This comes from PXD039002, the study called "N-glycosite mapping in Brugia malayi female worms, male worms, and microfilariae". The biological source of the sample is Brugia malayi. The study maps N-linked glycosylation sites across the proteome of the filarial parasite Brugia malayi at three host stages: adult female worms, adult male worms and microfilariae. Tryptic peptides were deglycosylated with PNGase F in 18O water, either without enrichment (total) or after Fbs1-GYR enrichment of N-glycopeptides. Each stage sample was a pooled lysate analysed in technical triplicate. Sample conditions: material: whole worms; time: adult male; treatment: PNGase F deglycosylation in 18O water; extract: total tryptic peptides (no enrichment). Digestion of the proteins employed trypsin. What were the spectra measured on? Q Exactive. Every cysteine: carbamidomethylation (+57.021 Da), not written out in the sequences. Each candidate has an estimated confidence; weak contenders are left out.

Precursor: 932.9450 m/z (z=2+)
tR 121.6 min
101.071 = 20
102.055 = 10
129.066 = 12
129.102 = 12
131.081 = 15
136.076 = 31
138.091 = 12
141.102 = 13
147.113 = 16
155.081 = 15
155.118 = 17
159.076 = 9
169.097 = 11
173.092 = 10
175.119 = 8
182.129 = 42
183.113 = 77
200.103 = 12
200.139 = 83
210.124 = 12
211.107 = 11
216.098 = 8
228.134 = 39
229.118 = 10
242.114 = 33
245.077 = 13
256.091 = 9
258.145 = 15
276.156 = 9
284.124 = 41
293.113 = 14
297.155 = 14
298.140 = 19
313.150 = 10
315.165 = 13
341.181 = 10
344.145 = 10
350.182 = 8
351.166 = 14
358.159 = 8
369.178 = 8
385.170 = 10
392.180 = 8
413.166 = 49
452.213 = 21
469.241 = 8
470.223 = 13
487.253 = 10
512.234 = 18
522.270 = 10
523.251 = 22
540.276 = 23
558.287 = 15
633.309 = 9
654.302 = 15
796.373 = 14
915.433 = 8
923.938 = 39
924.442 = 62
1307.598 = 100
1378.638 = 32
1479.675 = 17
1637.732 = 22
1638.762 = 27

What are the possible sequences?
QVSATAPADEVYEEVEK
P(correct): 0.99

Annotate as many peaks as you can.
101.07 (a1), 102.06 (immonium E), 129.10 (y1-H2O), 131.08 (internal SA-CO), 136.08 (immonium Y), 141.10 (internal AP-CO), 147.11 (y1), 155.08 (internal AT-H2O), 159.08 (internal SA), 169.10 (internal AP), 173.09 (internal AT), 200.14 (a2), 210.12 (b2-H2O), 211.11 (b2-NH3), 228.13 (b2), 229.12 (internal EV), 245.08 (internal DE), 258.15 (y2-H2O), 276.16 (y2), 284.12 (internal PAD), 293.11 (internal YE), 297.16 (b3-H2O), 298.14 (b3-NH3), 315.17 (b3), 341.18 (internal ATAP), 344.15 (internal DEV), 358.16 (internal EEV), 369.18 (b4-NH3), 392.18 (internal EVY), 413.17 (internal PADE), 469.24 (b5-H2O), 470.22 (b5-NH3), 487.25 (b5), 512.23 (internal PADEV), 540.28 (b6-H2O), 558.29 (b6), 633.31 (y5), 654.30 (y11^2), 796.37 (y6), 923.94 (precursor-H2O^2), 924.44 (precursor-H2O^2 13C), 1307.60 (y11), 1378.64 (y12), 1479.68 (y13)